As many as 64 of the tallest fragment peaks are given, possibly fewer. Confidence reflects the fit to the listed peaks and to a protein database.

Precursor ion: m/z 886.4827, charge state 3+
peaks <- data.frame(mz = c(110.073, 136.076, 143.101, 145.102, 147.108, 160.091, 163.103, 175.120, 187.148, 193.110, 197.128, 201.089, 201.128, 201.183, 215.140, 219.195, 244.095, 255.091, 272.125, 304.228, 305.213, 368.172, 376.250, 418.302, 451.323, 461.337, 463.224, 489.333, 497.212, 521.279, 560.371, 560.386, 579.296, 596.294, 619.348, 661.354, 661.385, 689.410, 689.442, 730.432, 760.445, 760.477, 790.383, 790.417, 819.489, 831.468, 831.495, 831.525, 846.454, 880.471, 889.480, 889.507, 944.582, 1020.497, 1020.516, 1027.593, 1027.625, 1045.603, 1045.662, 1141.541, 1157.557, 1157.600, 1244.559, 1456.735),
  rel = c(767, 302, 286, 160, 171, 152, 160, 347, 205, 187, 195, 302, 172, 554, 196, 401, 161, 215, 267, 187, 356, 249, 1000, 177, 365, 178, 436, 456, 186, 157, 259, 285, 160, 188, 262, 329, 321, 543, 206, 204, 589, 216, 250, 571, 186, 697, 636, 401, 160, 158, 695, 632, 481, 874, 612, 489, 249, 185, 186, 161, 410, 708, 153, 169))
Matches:
#1 [iTRAQ8plex]-ALAEAALTIENVHMVEVVGSGSR, probability 99%
PTMs: an iTRAQ 8-plex tag on the N-terminus
Chemical formula: C107[13C]7H193N32[15N]O37S
Monoisotopic mass: 2656.4161 Da
Precursor mass error: +3.8 ppm
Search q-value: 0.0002
Assigned peaks:
175.120 → y1
160.091 → y3(2+)
463.224 → y5
661.354 → y7
790.417 → y8
889.480 → y9
1020.516 → y10
1157.557 → y11
579.296 → y11(2+)
376.250 → b1
489.333 → b2
560.371 → b3
689.410 → b4
760.445 → b5
831.495 → b6
944.582 → b7
1045.603 → b8
1027.593 → b8-18
461.337 → a2
880.471 → prec-18(3+)
197.128 → int LT-18
201.089 → int AE
215.140 → int LT
244.095 → int EN
272.125 → int AEA
368.172 → int VHM
110.073 → immonium H
305.213 → intact tag

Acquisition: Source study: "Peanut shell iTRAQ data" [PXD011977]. Material from Arachis hypogaea was analysed. Experimental condition: run type: fraction series; material: shell; extract: high-pH reversed-phase peptide fraction; itraq channels: mixed treatment conditions. Digest: trypsin. Instrument for these spectra: TripleTOF 5600.